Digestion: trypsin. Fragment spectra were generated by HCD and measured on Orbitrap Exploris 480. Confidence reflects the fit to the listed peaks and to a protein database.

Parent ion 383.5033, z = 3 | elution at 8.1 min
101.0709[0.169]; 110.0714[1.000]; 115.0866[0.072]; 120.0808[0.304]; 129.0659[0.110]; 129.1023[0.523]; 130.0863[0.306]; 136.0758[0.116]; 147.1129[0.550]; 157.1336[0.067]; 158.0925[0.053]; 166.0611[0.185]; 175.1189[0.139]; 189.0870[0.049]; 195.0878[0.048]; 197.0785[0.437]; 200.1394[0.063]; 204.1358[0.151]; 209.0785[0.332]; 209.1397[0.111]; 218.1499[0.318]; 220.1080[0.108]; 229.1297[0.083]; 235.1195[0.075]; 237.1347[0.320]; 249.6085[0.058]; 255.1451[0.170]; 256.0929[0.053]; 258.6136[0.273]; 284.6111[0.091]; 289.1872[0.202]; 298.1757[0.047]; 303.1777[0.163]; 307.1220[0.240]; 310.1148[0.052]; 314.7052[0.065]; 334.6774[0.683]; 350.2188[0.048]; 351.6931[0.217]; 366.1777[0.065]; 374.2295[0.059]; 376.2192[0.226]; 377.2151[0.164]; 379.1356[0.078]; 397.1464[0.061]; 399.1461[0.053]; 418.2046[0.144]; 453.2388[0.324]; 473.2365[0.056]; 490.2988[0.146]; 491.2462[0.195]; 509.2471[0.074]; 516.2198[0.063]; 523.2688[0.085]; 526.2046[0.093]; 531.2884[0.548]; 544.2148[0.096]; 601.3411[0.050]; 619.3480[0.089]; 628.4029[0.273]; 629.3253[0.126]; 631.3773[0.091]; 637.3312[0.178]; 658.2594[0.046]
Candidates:
  GDHSFNDSAAK | firm, 99%
Elemental formula: C47H69N15O19; Theoretical neutral mass: 1147.4894 Da; Error: -1.2 ppm; Cleavages seen: 8 of 10; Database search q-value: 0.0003; Observed mass: 1147.488 Da
Annotated peaks:
101.0709[0.169] (?); 110.0714[1.000] (immonium H); 115.0866[0.072] (?); 120.0808[0.304] (immonium F); 129.0659[0.110] (?); 129.1023[0.523] (y(1)-H2O); 130.0863[0.306] (y(1)-NH3); 136.0758[0.116] (?); 147.1129[0.550] (y(1)); 157.1336[0.067] (?); 158.0925[0.053] (?); 166.0611[0.185] (?); 175.1189[0.139] (?); 189.0870[0.049] (?); 195.0878[0.048] (?); 197.0785[0.437] (?); 200.1394[0.063] (y(2)-H2O); 204.1358[0.151] (?); 209.0785[0.332] (?); 209.1397[0.111] (?); 218.1499[0.318] (y(2)); 220.1080[0.108] (?); 229.1297[0.083] (?); 235.1195[0.075] (?); 237.1347[0.320] (?); 249.6085[0.058] (?); 255.1451[0.170] (?); 256.0929[0.053] (?); 258.6136[0.273] (?); 284.6111[0.091] (?); 289.1872[0.202] (y(3)); 298.1757[0.047] (?); 303.1777[0.163] (?); 307.1220[0.240] (?); 310.1148[0.052] (b(3)); 314.7052[0.065] (?); 334.6774[0.683] (?); 350.2188[0.048] (?); 351.6931[0.217] (?); 366.1777[0.065] (?); 374.2295[0.059] (?); 376.2192[0.226] (y(4)); 377.2151[0.164] (?); 379.1356[0.078] (b(4)-H2O); 397.1464[0.061] (b(4)); 399.1461[0.053] (?); 418.2046[0.144] (?); 453.2388[0.324] (?); 473.2365[0.056] (y(5)-H2O); 490.2988[0.146] (?); 491.2462[0.195] (y(5)); 509.2471[0.074] (?); 516.2198[0.063] (a(5)); 523.2688[0.085] (?); 526.2046[0.093] (b(5)-H2O); 531.2884[0.548] (?); 544.2148[0.096] (b(5)); 601.3411[0.050] (?); 619.3480[0.089] (?); 628.4029[0.273] (?); 629.3253[0.126] (?); 631.3773[0.091] (?); 637.3312[0.178] (?); 658.2594[0.046] (b(6))